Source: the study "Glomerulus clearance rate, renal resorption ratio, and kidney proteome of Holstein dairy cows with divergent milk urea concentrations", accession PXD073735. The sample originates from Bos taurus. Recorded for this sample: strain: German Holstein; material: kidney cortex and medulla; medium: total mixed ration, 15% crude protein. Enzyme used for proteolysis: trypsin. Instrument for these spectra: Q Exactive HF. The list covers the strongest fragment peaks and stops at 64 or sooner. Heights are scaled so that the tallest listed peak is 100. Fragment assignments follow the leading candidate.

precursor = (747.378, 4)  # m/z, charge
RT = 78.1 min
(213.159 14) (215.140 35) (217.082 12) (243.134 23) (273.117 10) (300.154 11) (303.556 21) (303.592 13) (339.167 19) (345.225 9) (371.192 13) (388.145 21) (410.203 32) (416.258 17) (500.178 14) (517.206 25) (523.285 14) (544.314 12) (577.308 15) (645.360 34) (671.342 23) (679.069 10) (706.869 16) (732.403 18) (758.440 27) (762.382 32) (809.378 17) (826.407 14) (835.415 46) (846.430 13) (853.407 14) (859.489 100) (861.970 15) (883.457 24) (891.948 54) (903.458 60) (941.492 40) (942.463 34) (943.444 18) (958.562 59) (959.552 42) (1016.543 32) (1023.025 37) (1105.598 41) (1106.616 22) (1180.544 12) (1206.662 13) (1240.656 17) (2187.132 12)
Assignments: y3+ +AVR 345.23 | y4+ +A 416.26 | y5+ +Q 544.31 | y6+ +T 645.36 | y7+ +S 732.40 | y8+ +N 846.43 | y9+ +G 903.46 | y10+ +I 1016.54 | y11++ +H 577.31 | y12+ +S 1240.66 | y13++ +T 671.34 | y14++ +A 706.87 | y16++ +EQ 835.42 | y17++ +L 891.95 | y18++ +V 941.49 | y19++ +Y 1023.03 | y21+ +AA 2187.13 | b2+ +EL 243.13 | b3+ +G 300.15 | b11+ 942.46 | y15-NH3++ 762.38 | y16-H2O++ 826.41 | y17-NH3++ 883.46 | b4-H2O+ 339.17 | b5-H2O+ 410.20 | b6-H2O+ 523.29 | b10-H2O+ 853.41 | a2+ 215.14 | internal-VL 213.16 | internal-LEQ 371.19
Peptide: ELGGAIDSGAAYVLEQATSHIGNSTQAAVR (high)
Mods: none; Calculated mass: 2985.4792 Da; Matched intensity: 60%; Cleavages seen: 19 of 29; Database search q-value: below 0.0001; Source protein: Atlastin GTPase 3 (ATL3, A0AAA9TZB6); Protein's organism: Bos taurus